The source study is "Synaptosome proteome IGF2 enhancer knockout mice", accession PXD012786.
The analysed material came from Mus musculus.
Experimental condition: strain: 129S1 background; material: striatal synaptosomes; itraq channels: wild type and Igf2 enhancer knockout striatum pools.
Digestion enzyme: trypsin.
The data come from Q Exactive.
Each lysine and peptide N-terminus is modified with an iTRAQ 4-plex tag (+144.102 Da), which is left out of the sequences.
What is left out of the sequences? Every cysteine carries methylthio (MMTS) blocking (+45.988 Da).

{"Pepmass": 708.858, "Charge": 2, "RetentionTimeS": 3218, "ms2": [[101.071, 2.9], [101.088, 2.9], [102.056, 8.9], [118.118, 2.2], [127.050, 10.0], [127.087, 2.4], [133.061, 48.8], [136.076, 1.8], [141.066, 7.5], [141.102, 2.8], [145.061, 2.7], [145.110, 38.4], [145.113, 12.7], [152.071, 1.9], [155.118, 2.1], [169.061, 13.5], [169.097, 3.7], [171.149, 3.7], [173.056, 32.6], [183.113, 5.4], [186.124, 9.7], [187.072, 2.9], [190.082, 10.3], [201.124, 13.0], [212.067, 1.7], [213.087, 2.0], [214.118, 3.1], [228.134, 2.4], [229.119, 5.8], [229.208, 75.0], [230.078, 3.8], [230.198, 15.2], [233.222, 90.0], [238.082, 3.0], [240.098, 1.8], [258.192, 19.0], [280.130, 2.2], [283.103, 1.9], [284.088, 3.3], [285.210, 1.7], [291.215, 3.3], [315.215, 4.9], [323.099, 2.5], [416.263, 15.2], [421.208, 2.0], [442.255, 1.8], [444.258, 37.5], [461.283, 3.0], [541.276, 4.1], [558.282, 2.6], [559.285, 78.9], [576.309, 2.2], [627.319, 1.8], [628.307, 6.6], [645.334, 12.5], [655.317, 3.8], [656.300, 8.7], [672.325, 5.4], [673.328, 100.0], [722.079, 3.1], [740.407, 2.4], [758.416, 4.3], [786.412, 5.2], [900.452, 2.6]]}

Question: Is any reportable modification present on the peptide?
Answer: No modifications to list.

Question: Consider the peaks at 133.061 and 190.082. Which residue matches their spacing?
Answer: The observed gap, 57.021, agrees with the residue mass of glycine (G), 57.021.

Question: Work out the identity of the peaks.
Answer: y1 133.06, y2 190.08, b1 258.19, b2 315.22, b3 444.26, b4 559.29, b5 673.33, b6 786.41, b7 900.45, y2-17 173.06, b4-18 541.28, b5-18 655.32, b5-17 656.30, a1 230.20, a3 416.26, a5 645.33, a6 758.42, GE-18 internal 169.06, NV-28 internal 186.12, GE internal 187.07, VE-28 internal 201.12, NV internal 214.12, NI internal 228.13, VE internal 229.12, DN internal 230.08, imm(E) 102.06, intact tag 145.11

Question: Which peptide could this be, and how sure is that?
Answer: LGEDNINVVEGN (prob. 0.99)

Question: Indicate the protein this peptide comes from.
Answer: Serine protease 1 (PRSS1, P00760, Bos taurus), residues 73 to 84.